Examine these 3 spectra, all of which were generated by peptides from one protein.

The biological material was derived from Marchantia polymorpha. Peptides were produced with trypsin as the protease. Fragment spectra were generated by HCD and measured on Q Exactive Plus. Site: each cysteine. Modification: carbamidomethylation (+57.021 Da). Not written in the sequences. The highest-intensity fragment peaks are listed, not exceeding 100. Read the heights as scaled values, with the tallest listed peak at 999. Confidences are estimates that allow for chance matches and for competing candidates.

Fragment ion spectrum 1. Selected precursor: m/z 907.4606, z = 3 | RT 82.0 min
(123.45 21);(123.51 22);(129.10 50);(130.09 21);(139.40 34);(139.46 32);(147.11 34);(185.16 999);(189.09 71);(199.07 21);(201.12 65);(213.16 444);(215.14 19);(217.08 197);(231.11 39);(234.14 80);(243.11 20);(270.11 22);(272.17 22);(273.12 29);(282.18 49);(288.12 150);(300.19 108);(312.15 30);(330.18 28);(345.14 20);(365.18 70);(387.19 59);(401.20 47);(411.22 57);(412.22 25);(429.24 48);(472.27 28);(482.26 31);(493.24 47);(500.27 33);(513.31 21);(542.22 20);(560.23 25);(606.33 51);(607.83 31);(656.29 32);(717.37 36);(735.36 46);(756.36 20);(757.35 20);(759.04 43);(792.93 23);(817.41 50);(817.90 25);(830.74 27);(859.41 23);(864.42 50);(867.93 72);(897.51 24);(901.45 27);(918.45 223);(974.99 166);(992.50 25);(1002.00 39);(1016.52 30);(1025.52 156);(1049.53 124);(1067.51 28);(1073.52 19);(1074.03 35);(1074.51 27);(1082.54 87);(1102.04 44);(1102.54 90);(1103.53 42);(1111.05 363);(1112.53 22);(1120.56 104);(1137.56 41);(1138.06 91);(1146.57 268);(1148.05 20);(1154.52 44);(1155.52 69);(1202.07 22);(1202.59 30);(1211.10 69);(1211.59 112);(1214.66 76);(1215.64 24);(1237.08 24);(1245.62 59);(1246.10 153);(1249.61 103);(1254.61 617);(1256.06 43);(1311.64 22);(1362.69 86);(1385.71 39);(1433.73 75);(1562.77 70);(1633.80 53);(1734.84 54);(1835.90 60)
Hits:
#1 VISEAGNTLTTAEALEAGKEELQMSK (99%)
Peak annotations: 129.10 [y1-18]; 130.09 [y1-17]; 147.11 [y1]; 185.16 [a2]; 189.09 [int SE-28]; 199.07 [int SE-18]; 201.12 [int IS]; 213.16 [b2]; 215.14 [int TL]; 217.08 [int SE]; 234.14 [y2]; 243.11 [int AGN]; 270.11 [int SEA-18]; 273.12 [int GNT]; 282.18 [b3-18]; 288.12 [int SEA]; 300.19 [b3]; 345.14 [int SEAG]; 365.18 [y3]; 387.19 [int KEE]; 411.22 [b4-18]; 429.24 [b4]; 472.27 [a5]; 482.26 [b5-18]; 493.24 [y4]; 500.27 [b5]; 606.33 [y5]; 717.37 [y13^2]; 735.36 [y6]; 817.41 [y15^2]; 859.41 [y16-17^2]; 864.42 [y7]; 867.93 [y16^2]; 901.45 [parent-18^3]; 918.45 [y17^2]; 974.99 [y18^2]; 992.50 [y8]; 1016.52 [y19-18^2]; 1025.52 [y19^2]; 1049.53 [y9]; 1074.03 [y20-17^2]; 1082.54 [y20^2]; 1102.04 [y21-18^2]; 1102.54 [y10-18]; 1103.53 [y10-17]; 1111.05 [y21^2]; 1120.56 [y10]; 1137.56 [y22-18^2]; 1138.06 [y22-17^2]; 1146.57 [y22^2]; 1202.59 [y23-17^2]; 1211.10 [y23^2]; 1246.10 [y24-17^2]; 1249.61 [y11]; 1254.61 [y24^2]; 1362.69 [y12]; 1433.73 [y13]; 1562.77 [y14]; 1633.80 [y15]; 1734.84 [y16]; 1835.90 [y17]

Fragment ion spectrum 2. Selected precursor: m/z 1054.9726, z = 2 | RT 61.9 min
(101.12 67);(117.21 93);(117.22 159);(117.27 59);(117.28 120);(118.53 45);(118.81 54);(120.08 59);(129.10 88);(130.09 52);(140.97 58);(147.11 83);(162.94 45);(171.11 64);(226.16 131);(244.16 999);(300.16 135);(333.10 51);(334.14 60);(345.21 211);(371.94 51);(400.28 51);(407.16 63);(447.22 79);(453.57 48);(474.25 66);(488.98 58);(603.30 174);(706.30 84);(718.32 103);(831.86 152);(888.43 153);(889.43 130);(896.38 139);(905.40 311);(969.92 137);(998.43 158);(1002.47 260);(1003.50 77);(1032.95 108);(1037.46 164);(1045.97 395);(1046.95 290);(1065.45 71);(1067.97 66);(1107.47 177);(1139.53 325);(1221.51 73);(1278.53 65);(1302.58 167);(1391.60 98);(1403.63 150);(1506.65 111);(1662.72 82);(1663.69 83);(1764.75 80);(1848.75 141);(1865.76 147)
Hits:
#1 IGEFGSDTYHNGLDEETPK (99%)
Peak annotations: 120.08 [immonium F]; 129.10 [y1-18]; 130.09 [y1-17]; 147.11 [y1]; 171.11 [b2]; 226.16 [y2-18]; 244.16 [y2]; 300.16 [b3]; 334.14 [int GEF]; 345.21 [y3]; 407.16 [int FGSD]; 447.22 [b4]; 474.25 [y4]; 603.30 [y5]; 706.30 [b7]; 718.32 [y6]; 831.86 [y15^2]; 888.43 [y8]; 896.38 [y16-18^2]; 905.40 [y16^2]; 969.92 [y17^2]; 998.43 [y18^2]; 1002.47 [y9]; 1045.97 [parent-18^2]; 1107.47 [b10]; 1139.53 [y10]; 1221.51 [b11]; 1278.53 [b12]; 1302.58 [y11]; 1391.60 [b13]; 1403.63 [y12]; 1506.65 [b14]; 1662.72 [y15]; 1848.75 [b17-17]; 1865.76 [b17]

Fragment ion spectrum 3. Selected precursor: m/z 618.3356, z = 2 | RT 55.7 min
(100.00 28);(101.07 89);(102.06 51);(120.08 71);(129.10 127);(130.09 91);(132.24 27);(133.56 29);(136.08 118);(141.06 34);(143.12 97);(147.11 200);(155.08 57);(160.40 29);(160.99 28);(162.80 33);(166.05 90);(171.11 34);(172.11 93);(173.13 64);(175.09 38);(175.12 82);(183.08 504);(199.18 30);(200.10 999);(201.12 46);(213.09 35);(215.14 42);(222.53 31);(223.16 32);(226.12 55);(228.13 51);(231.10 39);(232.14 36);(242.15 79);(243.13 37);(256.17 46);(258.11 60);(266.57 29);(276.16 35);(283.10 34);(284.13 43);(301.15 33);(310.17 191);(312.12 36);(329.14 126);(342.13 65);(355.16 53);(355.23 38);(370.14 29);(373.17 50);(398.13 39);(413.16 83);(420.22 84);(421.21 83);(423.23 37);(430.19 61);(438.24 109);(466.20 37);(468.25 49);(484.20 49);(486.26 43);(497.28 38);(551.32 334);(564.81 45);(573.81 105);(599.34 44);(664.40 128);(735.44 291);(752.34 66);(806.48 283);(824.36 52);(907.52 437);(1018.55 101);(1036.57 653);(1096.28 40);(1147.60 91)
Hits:
#1 AQETAAILQYK (99%)
Peak annotations: 101.07 [immonium Q]; 102.06 [immonium E]; 129.10 [y1-18]; 130.09 [y1-17]; 136.08 [immonium Y]; 147.11 [y1]; 172.11 [a2]; 183.08 [b2-17]; 200.10 [b2]; 213.09 [int ET-18]; 231.10 [int ET]; 242.15 [int LQ]; 256.17 [int AAI]; 258.11 [int QE]; 301.15 [a3]; 310.17 [y2]; 312.12 [b3-17]; 329.14 [b3]; 355.23 [int ILQ]; 373.17 [int ETAA]; 413.16 [b4-17]; 420.22 [y3-18]; 421.21 [y3-17]; 430.19 [b4]; 438.24 [y3]; 484.20 [b5-17]; 551.32 [y4]; 573.81 [y10-18^2]; 664.40 [y5]; 735.44 [y6]; 806.48 [y7]; 907.52 [y8]; 1018.55 [y9-18]; 1036.57 [y9]; 1147.60 [y10-17]

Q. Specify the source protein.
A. protein-histidine N-methyltransferase (Mp_7g19620, A0AAF6C1H8).

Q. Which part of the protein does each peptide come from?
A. AQETAAILQYK (437-447), VISEAGNTLTTAEALEAGKEELQMSK (468-493), IGEFGSDTYHNGLDEETPK (605-623).

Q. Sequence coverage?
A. A total of 56 of 684 residues (8%).